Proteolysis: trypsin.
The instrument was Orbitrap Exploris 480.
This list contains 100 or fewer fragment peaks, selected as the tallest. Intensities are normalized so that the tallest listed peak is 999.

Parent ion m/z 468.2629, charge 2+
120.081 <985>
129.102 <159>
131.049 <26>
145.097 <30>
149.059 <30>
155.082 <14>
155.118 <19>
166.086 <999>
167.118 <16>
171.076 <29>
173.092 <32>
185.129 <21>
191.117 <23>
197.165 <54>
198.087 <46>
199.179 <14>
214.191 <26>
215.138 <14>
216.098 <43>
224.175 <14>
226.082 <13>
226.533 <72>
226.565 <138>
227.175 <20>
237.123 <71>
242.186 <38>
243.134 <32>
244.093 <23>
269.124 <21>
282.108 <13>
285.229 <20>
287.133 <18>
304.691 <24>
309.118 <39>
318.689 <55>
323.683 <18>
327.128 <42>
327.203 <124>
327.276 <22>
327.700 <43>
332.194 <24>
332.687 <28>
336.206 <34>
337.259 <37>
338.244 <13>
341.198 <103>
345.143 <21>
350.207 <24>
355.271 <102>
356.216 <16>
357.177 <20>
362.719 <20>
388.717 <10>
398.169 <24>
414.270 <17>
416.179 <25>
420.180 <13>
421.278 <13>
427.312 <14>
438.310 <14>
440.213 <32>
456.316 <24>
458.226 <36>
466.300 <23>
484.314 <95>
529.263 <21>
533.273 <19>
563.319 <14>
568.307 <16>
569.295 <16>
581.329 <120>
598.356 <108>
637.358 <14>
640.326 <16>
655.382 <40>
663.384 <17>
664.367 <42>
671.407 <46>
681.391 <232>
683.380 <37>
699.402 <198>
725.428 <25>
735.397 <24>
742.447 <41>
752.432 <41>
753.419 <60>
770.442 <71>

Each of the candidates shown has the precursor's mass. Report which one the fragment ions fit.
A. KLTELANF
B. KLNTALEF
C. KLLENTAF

Final answer: C, KLLENTAF. Matches among the b and y ions: 3 for A, 3 for B and 9 for C.

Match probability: 99%
Marked peaks: [(120.081, "immonium F"), (145.097, "internal TA-CO"), (155.082, "internal TA-H2O"), (166.086, "y1"), (173.092, "internal TA"), (198.087, "internal NT-H2O"), (199.179, "internal LL-CO"), (214.191, "a2"), (215.138, "internal LE-CO"), (216.098, "internal NT"), (224.175, "b2-H2O"), (226.082, "internal EN-H2O"), (227.175, "internal LL"), (237.123, "y2"), (242.186, "b2"), (243.134, "internal LE"), (244.093, "internal EN"), (269.124, "internal NTA-H2O"), (287.133, "internal NTA"), (327.128, "internal ENT-H2O"), (327.276, "a3"), (337.259, "b3-H2O"), (338.244, "b3-NH3"), (341.198, "b6-H2O++"), (345.143, "internal ENT"), (350.207, "b6++"), (355.271, "b3"), (356.216, "internal LLE"), (357.177, "internal LEN"), (416.179, "internal ENTA"), (456.316, "a4"), (458.226, "internal LENT"), (466.300, "b4-H2O"), (484.314, "b4"), (581.329, "b5-NH3"), (598.356, "b5"), (671.407, "a6"), (681.391, "b6-H2O"), (699.402, "b6"), (742.447, "a7"), (752.432, "b7-H2O"), (753.419, "b7-NH3"), (770.442, "b7")]